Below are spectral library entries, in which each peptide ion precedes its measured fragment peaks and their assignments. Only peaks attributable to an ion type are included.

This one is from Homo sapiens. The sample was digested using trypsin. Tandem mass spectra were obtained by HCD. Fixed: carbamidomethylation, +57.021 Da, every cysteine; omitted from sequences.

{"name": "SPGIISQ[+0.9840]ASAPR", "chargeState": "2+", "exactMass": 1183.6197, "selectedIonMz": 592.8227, "data": [[143.12,12,"int(GI-CO)"],[155.08,13,"int(PG)"],[157.10,22,"a2"],[157.11,2,"y1-H2O"],[171.11,1,"int(GI)"],[175.12,3,"y1"],[185.09,23,"b2"],[201.13,4,"int(IS)"],[224.10,15,"b3-H2O"],[242.12,70,"b3"],[255.15,15,"y2-NH3"],[268.17,13,"int(PGI)"],[272.17,12,"y2"],[288.12,1,"int(SQ[+0.9840]A)"],[326.18,1,"y3-NH3"],[327.21,54,"a4"],[337.19,11,"b4-H2O"],[343.21,5,"y3"],[355.20,23,"b4"],[381.25,2,"int(PGII)"],[430.25,13,"y4"],[440.29,5,"a5"],[450.27,7,"b5-H2O"],[468.29,4,"b5"],[501.28,35,"y5"],[549.30,8,"y11^2"],[630.32,16,"y6"],[699.35,4,"y7-H2O"],[717.36,100,"y7"],[812.44,4,"y8-H2O"],[830.44,99,"y8"],[943.54,14,"y9"],[1000.55,30,"y10"]]}
Probability: 99%

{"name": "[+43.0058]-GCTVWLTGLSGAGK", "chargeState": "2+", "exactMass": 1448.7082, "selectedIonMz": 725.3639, "data": [[129.10,73,"y1-H2O"],[130.09,10,"y1-NH3"],[133.04,33,"Imm-C(cam)"],[147.11,24,"y1"],[159.09,47,"Imm-W"],[204.13,34,"y2"],[261.07,20,"b2"],[275.17,15,"y3"],[332.19,31,"y4"],[344.10,100,"b3-H2O"],[362.11,20,"b3"],[419.23,34,"y5"],[443.17,79,"b4-H2O"],[461.18,24,"b4"],[589.33,41,"y7"],[647.26,10,"b5"],[690.38,45,"y8"],[803.46,26,"y9"],[989.54,54,"y10"]]}
Probability: 99%

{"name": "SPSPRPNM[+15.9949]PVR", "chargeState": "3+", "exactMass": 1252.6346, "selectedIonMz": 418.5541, "data": [[157.10,56,"a2"],[175.12,15,"y1"],[185.09,46,"b2"],[254.11,3,"b3-H2O"],[254.16,4,"int(PR)"],[272.13,5,"b3"],[323.18,1,"int(SPR-H2O)"],[341.20,2,"int(SPR)"],[354.22,3,"y3-NH3"],[365.19,3,"y6^2"],[371.24,16,"y3"],[389.54,34,"y10^3"],[397.22,4,"precursor-CH4SO^3"],[412.55,4,"precursor-H2O^3"],[443.24,3,"y7^2"],[459.77,71,"y8-CH4SO^2"],[483.26,6,"y8-NH3^2"],[491.77,94,"y8^2"],[503.29,100,"y9-CH4SO^2"],[525.28,1,"b5"],[526.28,18,"y9-H2O^2"],[535.28,95,"y9^2"],[540.28,9,"b10^2"],[551.81,20,"y10-CH4SO^2"],[575.30,3,"y10-NH3^2"],[583.81,14,"y10^2"],[665.38,13,"y6-CH4SO"],[729.37,6,"y6"]]}
Probability: 99%

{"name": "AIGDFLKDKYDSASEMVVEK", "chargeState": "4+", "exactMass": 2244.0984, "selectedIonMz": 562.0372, "data": [[120.08,28,"Imm-F"],[129.10,18,"y1-H2O"],[130.09,8,"y1-NH3"],[136.08,8,"Imm-Y"],[147.11,14,"y1"],[157.14,100,"a2"],[173.06,3,"int(GD)"],[185.13,18,"b2"],[189.09,3,"int(SE-CO)"],[199.15,3,"int(VV)"],[201.13,3,"int(VE-CO)"],[203.12,4,"int(MV-CO)"],[217.09,7,"int(SE)"],[229.12,3,"int(VE)"],[231.12,3,"int(MV)"],[258.15,21,"y2-H2O"],[276.16,22,"y2"],[286.14,3,"int(IGD)"],[320.13,25,"int(GDF)"],[348.13,4,"int(SEM)"],[357.18,3,"b4"],[375.23,27,"y3"],[433.22,7,"int(IGDF)"],[447.20,4,"int(SEMV)"],[474.30,23,"y4"],[504.25,3,"b5"],[605.34,25,"y5"],[687.68,9,"y18^3"],[688.01,18,"y18^3 isotope"],[725.37,2,"y19^3"],[734.39,17,"y6"],[750.86,2,"y13^2"],[756.38,2,"b14^2"],[814.91,7,"y14^2"],[821.42,34,"y7"],[892.46,11,"y8"],[979.49,12,"y9"],[1094.52,8,"y10"]]}
Probability: 99%

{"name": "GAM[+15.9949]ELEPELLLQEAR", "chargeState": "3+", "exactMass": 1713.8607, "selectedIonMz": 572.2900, "data": [[101.07,32,"a2"],[102.06,47,"Imm-E"],[112.09,12,"Imm-R-NH3"],[129.07,18,"b2"],[158.09,21,"y1-NH3"],[175.12,100,"y1"],[246.16,47,"y2"],[375.20,24,"y3"],[486.23,18,"y4-NH3"],[503.26,72,"y4"],[616.34,98,"y5"],[647.27,19,"b6"],[729.42,49,"y6"],[842.51,24,"y7"]]}
Probability: 90%